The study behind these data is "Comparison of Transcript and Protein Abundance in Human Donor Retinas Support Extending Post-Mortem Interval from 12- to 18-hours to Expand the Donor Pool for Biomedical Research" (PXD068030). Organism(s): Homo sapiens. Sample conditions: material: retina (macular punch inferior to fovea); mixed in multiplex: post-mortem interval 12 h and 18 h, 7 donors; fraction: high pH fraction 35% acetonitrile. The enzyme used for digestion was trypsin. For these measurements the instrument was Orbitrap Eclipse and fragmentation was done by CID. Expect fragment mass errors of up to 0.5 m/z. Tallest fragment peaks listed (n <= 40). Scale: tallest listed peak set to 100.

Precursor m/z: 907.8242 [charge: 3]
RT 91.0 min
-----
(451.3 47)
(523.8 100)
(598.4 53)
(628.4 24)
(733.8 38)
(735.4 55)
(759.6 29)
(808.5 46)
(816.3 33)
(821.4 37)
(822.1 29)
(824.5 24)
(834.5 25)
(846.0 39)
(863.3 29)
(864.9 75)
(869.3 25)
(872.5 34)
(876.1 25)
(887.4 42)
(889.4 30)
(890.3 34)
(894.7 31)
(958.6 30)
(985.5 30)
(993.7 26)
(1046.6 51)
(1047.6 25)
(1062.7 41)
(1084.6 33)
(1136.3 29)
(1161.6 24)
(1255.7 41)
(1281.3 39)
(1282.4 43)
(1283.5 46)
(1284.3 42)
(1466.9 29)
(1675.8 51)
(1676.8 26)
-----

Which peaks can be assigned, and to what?
y1 at 451.3; y2 at 598.4; y3 at 735.4; y4 at 834.5; y6 at 1046.6; y6²⁺ at 523.8; y7 at 1161.6; y12²⁺ at 869.3; b5 at 872.5; b6 at 985.5; b7 at 1084.6; b12 at 1675.8; b13²⁺ at 887.4; b15²⁺ at 993.7; b16²⁺ at 1062.7; b17²⁺ at 1136.3; y6+i at 1047.6; b12+i at 1676.8

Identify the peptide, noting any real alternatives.
[+304.2071]-YFLGSIVNFSQDPDVHFK[+304.2071] (almost certain, 99%)